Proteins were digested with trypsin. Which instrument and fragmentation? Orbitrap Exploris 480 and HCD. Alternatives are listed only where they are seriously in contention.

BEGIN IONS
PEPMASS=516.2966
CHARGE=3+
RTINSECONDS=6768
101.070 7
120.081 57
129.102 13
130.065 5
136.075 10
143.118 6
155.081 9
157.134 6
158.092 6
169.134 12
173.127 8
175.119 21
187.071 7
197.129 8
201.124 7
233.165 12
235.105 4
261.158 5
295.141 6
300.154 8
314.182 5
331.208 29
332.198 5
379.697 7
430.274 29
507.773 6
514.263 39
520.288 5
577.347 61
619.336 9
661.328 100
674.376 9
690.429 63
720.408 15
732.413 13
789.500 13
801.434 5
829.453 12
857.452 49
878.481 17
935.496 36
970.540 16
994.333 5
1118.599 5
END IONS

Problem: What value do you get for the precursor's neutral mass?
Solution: Mass (neutral) 1545.868 Da, computed as (m/z − 1.00728) × 3.

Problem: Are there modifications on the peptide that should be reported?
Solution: None.

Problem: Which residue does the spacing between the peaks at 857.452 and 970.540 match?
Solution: The gap is 113.088, which matches leucine or isoleucine (L/I), residue mass 113.084.

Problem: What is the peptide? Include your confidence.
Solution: {"RLEDFPVLFVGVR": "99%"}

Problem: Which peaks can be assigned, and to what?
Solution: 120.081: imm(F), 158.092: y1-NH3, 169.134: internal PV-CO, 175.119: y1, 197.129: internal PV, 233.165: internal LF-CO, 261.158: internal LF, 314.182: y3-NH3, 331.208: y3, 379.697: b6^2, 430.274: y4, 514.263: b4, 577.347: y5, 661.328: b5, 690.429: y6, 789.500: y7, 829.453: a7, 857.452: b7, 970.540: b8

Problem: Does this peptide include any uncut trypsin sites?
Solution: It contains 1, located after R1.